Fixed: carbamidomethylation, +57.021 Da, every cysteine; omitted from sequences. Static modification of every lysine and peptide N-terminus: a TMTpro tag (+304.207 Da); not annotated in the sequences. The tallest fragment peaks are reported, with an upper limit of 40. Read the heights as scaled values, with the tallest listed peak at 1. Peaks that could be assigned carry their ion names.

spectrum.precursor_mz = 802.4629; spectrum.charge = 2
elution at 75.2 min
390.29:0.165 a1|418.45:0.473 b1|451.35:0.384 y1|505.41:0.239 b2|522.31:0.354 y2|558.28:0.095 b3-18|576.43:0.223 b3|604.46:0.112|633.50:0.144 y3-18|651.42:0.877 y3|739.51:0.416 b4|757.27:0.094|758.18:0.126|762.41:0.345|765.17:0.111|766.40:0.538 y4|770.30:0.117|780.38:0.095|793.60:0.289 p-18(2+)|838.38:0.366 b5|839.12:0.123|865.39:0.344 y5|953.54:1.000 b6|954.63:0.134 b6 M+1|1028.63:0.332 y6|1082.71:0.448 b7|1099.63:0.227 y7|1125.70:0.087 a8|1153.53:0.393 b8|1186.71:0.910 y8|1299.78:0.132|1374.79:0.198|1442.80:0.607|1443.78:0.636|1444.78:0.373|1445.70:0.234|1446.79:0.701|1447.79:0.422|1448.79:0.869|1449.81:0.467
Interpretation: LSAYVDEAK
Probability: 99%
Runners-up: -
Modified residues: only the fixed ones
Calculated monoisotopic mass: 1602.9114 Da
Precursor error: -0.1 ppm
Explained intensity: 59%
Backbone bonds with an ion: 8 of 8
Source protein: APOBEC1 complementation factor (A1cf, Q5YD48)
Protein positions: 503-511
Taxon: Mus musculus

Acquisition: The specimen is from Mus musculus. Sample details: material: liver; mixed channels: liver from 8 mouse strains (129S1/SvImJ, A/J, C57BL/6J, CAST/EiJ, NOD/ShiLtJ, NZO/HlLtJ, PWK/PhJ, WSB/EiJ). Cleavage enzyme: trypsin. Run on Orbitrap Eclipse, fragmented with CID. Fragments were measured at unit resolution, so match them within 0.5 m/z.